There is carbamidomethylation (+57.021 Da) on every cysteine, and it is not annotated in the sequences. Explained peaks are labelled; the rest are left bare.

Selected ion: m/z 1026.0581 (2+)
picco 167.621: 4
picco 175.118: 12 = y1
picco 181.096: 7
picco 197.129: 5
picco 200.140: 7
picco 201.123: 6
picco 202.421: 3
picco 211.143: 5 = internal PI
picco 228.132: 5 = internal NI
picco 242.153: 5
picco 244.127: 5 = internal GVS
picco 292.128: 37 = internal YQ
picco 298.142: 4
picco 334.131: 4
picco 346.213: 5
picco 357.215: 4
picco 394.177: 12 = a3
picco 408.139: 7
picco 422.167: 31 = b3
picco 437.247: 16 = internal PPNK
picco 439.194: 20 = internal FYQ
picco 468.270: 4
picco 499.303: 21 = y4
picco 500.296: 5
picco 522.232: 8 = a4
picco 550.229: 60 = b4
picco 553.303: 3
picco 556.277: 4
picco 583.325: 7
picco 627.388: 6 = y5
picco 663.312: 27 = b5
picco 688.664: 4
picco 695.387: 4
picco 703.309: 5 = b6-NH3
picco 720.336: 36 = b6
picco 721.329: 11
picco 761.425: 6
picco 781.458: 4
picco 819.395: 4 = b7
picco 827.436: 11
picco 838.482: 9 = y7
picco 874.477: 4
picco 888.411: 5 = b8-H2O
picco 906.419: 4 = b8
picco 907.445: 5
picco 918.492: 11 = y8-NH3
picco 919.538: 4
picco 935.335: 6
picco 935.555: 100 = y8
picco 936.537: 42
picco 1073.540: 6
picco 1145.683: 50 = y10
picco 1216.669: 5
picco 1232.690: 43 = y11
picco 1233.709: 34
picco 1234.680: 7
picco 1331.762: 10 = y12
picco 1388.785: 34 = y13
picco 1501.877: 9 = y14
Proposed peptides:
#1 (-17.03)-QFYQLGVSPIPPNKPNIR	high
Mods: cyclisation to pyroglutamate on the N-terminus
Formula: C96H147N25O25
Calculated monoisotopic mass: 2050.1000 Da
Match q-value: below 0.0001
Protein: Protein translocase subunit SecA 2 (secA2, P9WGP3)
Observed mass: 2050.102 Da
Order taken from the database: Q1-Y3, P9-I10, P12-N13, P15-I17

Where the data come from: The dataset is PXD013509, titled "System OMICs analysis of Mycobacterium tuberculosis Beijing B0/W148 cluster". The sample was prepared from Mycobacterium tuberculosis. The sample: material: cells; medium: Middlebrook 7H9 with OADC; extract: whole-cell lysate, in-gel trypsin digest. Digest: trypsin. Data acquired on Q Exactive.